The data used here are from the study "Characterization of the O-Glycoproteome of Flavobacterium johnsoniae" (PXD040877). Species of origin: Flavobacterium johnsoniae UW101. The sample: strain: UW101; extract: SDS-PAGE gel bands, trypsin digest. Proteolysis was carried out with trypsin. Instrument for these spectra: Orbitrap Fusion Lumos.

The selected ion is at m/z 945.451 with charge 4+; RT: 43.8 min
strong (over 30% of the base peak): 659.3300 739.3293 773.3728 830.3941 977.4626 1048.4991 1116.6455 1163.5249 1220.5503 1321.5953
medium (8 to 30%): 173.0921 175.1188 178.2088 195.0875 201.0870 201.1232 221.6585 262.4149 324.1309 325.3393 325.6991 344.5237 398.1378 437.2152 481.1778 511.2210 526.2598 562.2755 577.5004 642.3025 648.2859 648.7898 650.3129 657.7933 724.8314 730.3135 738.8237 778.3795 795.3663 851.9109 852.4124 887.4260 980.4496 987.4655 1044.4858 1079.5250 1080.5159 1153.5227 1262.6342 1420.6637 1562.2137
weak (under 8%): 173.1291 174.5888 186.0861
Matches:
1. GHEIKDANDVSM[Oxidation]YLLAEANVATVTGDAFGNPNC[Carbamidomethyl]IR, high
Mods: oxidation on M12 and carbamidomethylation on C33
Calculated monoisotopic mass: 3777.7727 Da
Share of listed intensity explained: 73%
Source protein: Aminotransferase (Fjoh_1747, A5FJ40)
Position in protein: 339-373
Species: Flavobacterium johnsoniae
Residues whose order the peaks leave open: G1-H2, K5-D9, V10-Y13, E17-A18, V20-T22, N32-I34
Peak labels: 830.3941 is y7, 659.3300 is y5, 1321.5953 is y12, 1220.5503 is y11, 977.4626 is y8, 1048.4991 is y9, 1163.5249 is y10, 773.3728 is y6, 324.1309 is b3, 175.1188 is y1, 795.3663 is b14^2, 887.4260 is b16^2, 980.4496 is b9, 738.8237 is b13^2, 642.3025 is y5-NH3, 195.0875 is b2, 852.4124 is b15^2 M+1, 201.0870 is internal-AE, 648.7898 is b12-H2O^2 M+1, 648.2859 is b12-H2O^2, 851.9109 is b15^2, 730.3135 is b13-NH3^2, 1420.6637 is y13, 1044.4858 is b19^2, 987.4655 is b18^2, 511.2210 is internal-SM[Oxidation]YL, 201.1232 is internal-TV, 562.2755 is y4, 398.1378 is internal-SM[Oxidation]Y, 437.2152 is b4, 173.0921 is internal-AT, 173.1291 is internal-TV-CO, 186.0861 is internal-AN